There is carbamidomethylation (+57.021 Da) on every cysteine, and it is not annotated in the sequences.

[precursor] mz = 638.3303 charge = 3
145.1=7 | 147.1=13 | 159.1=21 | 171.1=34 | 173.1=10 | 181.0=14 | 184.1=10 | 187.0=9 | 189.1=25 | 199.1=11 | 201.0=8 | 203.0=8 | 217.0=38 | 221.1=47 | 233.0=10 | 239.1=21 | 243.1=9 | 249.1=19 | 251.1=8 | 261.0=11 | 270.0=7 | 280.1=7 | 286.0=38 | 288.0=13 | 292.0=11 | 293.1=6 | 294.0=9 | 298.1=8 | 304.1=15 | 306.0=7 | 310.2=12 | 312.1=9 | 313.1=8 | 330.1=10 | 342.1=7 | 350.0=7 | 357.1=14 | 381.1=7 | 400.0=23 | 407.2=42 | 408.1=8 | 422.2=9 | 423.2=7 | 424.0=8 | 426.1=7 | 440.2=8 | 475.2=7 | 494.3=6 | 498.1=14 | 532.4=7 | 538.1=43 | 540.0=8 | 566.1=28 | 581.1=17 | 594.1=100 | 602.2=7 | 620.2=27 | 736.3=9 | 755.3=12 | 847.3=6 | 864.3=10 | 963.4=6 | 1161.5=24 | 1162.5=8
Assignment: TDSVTFTPTVQNSKPYK
Probability: 0.99
Chemical formula: C85H133N21O29
Monoisotopic mass: 1911.9578 Da
Mass error: +5.9 ppm
Explained intensity: 29%
Bond coverage: 9 of 16
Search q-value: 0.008
Precursor neutral mass: 1911.969 Da
Peptide ends: one end was not made by the enzyme
Peak identities:
407.2,y3
286.0,b3-18
217.0,b2
189.1,a2
1161.5,y10
581.1,y10^2
304.1,b3
147.1,y1
310.2,y2
199.1,b2-18
864.3,y7
736.3,y6
408.1,y3+i
1162.5,y10+i
963.4,y8
847.3,y7-17

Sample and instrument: Organisms in this study: Vibrio cholerae O1 biovar El Tor str. N16961 and Vibrio phage ICP1_2006_E. Proteins were subjected to digestion with trypsin. Which instrument and fragmentation? Orbitrap Fusion Lumos and HCD. The fragment scans are low resolution (about ±0.5 m/z).